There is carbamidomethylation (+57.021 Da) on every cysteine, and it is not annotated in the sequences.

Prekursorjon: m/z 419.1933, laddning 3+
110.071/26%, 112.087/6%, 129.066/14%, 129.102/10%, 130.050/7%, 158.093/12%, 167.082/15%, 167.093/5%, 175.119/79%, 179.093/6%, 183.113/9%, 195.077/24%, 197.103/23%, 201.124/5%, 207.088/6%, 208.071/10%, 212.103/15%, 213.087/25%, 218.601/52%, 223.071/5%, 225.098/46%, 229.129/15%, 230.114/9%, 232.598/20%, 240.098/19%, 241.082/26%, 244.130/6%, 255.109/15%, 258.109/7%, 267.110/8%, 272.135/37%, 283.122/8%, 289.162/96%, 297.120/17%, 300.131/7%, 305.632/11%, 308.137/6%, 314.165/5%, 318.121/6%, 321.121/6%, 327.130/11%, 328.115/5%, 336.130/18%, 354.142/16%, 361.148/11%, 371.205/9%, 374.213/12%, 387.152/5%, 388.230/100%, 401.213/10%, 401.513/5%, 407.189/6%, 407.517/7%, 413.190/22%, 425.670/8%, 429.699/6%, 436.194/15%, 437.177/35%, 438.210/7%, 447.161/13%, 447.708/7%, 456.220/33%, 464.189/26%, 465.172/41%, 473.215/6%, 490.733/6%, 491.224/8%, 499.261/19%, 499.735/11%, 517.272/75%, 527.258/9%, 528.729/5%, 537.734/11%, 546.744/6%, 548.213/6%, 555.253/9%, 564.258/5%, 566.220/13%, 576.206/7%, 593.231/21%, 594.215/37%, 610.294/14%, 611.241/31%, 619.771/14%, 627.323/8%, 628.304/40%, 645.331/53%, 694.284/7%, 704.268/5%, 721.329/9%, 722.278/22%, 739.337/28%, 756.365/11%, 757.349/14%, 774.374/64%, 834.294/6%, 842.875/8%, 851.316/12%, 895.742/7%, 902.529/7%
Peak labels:
mz,ion
175.119,y1 +R
289.162,y2 +N
388.230,y3 +V
517.272,y4 +E
645.331,y5 +Q
774.374,y6 +E
456.220,y7 2+ +H
499.735,y8 2+ +S
564.258,y9 2+ +E
258.109,b2 +QE
611.241,b5 +SHE
158.093,y1-NH3
272.135,y2-NH3
371.205,y3-NH3
499.261,y4-H2O
627.323,y5-H2O
628.304,y5-NH3
314.165,y5-H2O 2+
756.365,y6-H2O
757.349,y6-NH3
447.708,y7-NH3 2+
490.733,y8-H2O 2+
491.224,y8-NH3 2+
555.253,y9-H2O 2+
240.098,b2-H2O
241.082,b2-NH3
327.130,b3-H2O
328.115,b3-NH3
464.189,b4-H2O
465.172,b4-NH3
232.598,b4-H2O 2+
593.231,b5-H2O
594.215,b5-NH3
297.120,b5-H2O 2+
722.278,b6-NH3
361.148,b6-H2O 2+
851.316,b7-NH3
425.670,b7-H2O 2+
230.114,a2
413.190,prec-H2O 3+
197.103,SH-CO internal
207.088,SH-H2O internal
225.098,SH internal
267.110,HE internal
336.130,ESH-H2O internal
354.142,ESH internal
387.152,EQE internal
110.071,Imm-H
112.087,Imm-R-NH3
Hits:
  QESHEQEVNR, probability 99%
Mods: none
Elemental formula: C49H78N18O21
Precursor mass error: -0.7 ppm
Explained intensity: 68%
Cleavages seen: 9 of 9
Taxon: Homo sapiens

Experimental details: organism=Homo sapiens. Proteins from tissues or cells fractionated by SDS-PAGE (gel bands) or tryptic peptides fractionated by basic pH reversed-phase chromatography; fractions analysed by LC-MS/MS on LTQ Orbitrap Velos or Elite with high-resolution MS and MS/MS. Recorded for this sample: clinical group: histologically normal; time: adult; material: natural killer cells; extract: SDS-PAGE gel protein fractionation; method: gel fractionation, LTQ Orbitrap Elite; fraction: 05. Proteins were proteolysed with trypsin. Ions fragmented via HCD.